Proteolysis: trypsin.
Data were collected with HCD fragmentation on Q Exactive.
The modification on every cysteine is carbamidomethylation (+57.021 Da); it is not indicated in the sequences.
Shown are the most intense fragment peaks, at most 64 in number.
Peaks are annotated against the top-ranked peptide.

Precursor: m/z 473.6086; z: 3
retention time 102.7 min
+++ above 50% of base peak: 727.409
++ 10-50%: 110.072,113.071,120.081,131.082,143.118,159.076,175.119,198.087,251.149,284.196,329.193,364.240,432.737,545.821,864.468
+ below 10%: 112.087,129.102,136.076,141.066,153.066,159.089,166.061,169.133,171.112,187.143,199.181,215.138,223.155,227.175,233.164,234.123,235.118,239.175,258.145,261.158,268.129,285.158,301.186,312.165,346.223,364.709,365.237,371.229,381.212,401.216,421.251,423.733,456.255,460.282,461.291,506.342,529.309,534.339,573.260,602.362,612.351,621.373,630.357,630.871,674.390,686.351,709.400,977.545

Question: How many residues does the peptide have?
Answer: Number of residues: 14.

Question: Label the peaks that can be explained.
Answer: 175.119 (y1 +R), 329.193 (y3 +PG), 529.309 (y5 +SL), 630.357 (y6 +T), 727.409 (y7 +P), 864.468 (y8 +H), 432.737 (y8^2+), 602.362 (y11^2+ +ILL), 630.871 (y12^2+ +G), 674.390 (y13^2+ +S), 159.076 (b2 +AS), 977.545 (b10), 545.821 (b11^2+ +L), 312.165 (y3-17), 612.351 (y6-18), 709.400 (y7-18), 423.733 (y8-18^2+), 141.066 (b2-18), 198.087 (b3-18), 131.082 (a2), 143.118 (int GI-28), 171.112 (int GI), 199.181 (int IL-28), 223.155 (int LH-28), 227.175 (int IL), 235.118 (int HP), 251.149 (int LH), 258.145 (int SGI), 284.196 (int GIL), 371.229 (int SGIL), 110.072 (H immonium), 112.087 (R-17 immonium)

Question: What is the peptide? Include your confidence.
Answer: {"ASGILLHPTSLPGR": "99%"}

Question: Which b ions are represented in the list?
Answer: b2, b10 and b11.